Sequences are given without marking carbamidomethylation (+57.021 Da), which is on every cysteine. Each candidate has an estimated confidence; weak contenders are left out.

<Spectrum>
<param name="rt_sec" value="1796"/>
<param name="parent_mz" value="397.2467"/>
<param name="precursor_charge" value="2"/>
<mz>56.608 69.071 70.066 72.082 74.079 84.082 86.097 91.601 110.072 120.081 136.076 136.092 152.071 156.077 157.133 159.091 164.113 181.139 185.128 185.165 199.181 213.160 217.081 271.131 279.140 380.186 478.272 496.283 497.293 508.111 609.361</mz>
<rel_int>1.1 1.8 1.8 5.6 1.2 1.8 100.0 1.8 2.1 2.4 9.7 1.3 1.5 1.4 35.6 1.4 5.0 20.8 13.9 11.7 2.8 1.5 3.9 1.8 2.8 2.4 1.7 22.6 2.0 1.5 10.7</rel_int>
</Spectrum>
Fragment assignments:
86.10	L/I immonium
157.13	a2
496.28	y4
181.14	y1
185.13	b2
609.36	y5
164.11	y1-NH3
478.27	y4-H2O
Proposed peptide: IAISDIR(+6)
Confidence: low
Alternatives: LALSDLR(+6) (low)

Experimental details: Organism: Homo sapiens. The study examines how intrinsic aging and photoaging change the proteomic composition of the human dermal extracellular matrix. Skin from six donors in two groups (likely young and aged) was sampled at the hip, the inner arm (sun-protected) and the forearm (sun-exposed). Each sample was split into sequential cellular, soluble ECM and insoluble ECM fractions, which were analysed separately. Experimental condition: material: skin, hip. Peptides were produced with trypsin as the protease. Instrument = LTQ Orbitrap Velos.